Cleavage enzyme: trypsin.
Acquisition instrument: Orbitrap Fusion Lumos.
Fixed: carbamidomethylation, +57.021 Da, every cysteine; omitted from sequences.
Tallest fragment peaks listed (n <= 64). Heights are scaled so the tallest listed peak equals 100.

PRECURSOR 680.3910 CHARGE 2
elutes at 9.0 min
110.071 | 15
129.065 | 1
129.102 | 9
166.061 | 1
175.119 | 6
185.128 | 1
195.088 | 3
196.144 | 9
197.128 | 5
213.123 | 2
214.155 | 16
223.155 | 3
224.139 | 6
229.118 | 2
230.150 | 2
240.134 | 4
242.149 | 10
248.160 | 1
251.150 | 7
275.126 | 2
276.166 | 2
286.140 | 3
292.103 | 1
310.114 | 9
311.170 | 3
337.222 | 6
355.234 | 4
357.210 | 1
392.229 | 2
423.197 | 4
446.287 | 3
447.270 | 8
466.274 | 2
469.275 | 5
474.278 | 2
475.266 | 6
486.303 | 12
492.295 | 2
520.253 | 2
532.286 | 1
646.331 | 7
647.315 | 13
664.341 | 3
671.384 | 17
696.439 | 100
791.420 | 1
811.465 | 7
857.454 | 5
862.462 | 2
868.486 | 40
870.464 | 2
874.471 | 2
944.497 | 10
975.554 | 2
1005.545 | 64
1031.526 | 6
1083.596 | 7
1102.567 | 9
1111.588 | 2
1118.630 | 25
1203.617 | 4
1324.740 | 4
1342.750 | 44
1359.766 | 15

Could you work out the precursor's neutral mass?
In daltons, 1358.767, from (m/z − 1.00728) × 2.

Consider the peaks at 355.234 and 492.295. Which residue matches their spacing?
The residue mass of histidine (H) is 137.059, which matches the gap of 137.061.

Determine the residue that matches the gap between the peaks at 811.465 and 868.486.
The two peaks differ by 57.021; this matches glycine (G), residue mass 57.021.

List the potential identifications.
  QILHGDPLPLTR (99%)

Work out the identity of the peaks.
110.071: imm H
175.119: y1
195.088: internal HG
214.155: a2
223.155: internal LH-28
224.139: b2-18
242.149: b2
251.150: internal LH
276.166: y2
310.114: internal HGD
337.222: b3-18
355.234: b3
423.197: internal LHGD
469.275: y4-17
474.278: b4-18
475.266: b4-17
486.303: y4
492.295: b4
532.286: b5-17
646.331: b6-18
647.315: b6-17
664.341: b6
671.384: precursor-18^2
696.439: y6
811.465: y7
857.454: b8-17
868.486: y8
874.471: b8
1005.545: y9
1118.630: y10
1359.766: precursor

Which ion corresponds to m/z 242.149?
Peak m/z 242.149 -> b2: the first 2 residues (QI), charge 1+.